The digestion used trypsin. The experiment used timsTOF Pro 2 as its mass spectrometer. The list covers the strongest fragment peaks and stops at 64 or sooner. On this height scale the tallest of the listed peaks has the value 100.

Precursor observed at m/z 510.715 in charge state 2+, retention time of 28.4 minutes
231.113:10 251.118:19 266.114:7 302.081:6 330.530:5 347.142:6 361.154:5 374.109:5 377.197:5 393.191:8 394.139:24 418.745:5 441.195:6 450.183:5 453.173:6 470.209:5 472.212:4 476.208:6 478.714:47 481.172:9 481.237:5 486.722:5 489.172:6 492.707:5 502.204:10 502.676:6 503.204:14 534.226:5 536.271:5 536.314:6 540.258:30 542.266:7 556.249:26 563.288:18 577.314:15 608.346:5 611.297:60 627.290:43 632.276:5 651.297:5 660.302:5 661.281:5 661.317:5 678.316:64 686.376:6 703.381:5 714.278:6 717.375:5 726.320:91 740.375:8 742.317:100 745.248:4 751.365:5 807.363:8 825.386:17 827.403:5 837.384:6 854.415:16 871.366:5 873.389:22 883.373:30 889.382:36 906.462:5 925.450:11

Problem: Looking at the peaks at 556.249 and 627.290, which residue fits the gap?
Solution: The spacing comes out at 71.041. That corresponds to alanine (A), residue mass 71.037.

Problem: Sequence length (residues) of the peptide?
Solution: It contains 8 residues.

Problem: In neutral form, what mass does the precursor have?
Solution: 1019.415 Da, from (m/z − 1.00728) × 2.

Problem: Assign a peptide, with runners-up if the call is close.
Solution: MFDAYM[+15.9949]AR
Certainty: 0.90
Could also be: M[+15.9949]FDAYMAR (0.05)

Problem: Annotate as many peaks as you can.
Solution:
251.12,a2
393.19,y3
394.14,b3
478.71,precursor-CH4SO^2
502.20,precursor-NH3^2
556.25,y4
563.29,y5-CH4SO
627.29,y5
678.32,y6-CH4SO
742.32,y6
825.39,y7-CH4SO
871.37,y7-H2O
889.38,y7

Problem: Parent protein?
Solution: Portal protein (11, Q9B0B0), residues 285 to 292.

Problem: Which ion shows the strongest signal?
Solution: The signal at m/z 742.317 is annotated y6: the last 6 residues (DAYMAR), charge 1+.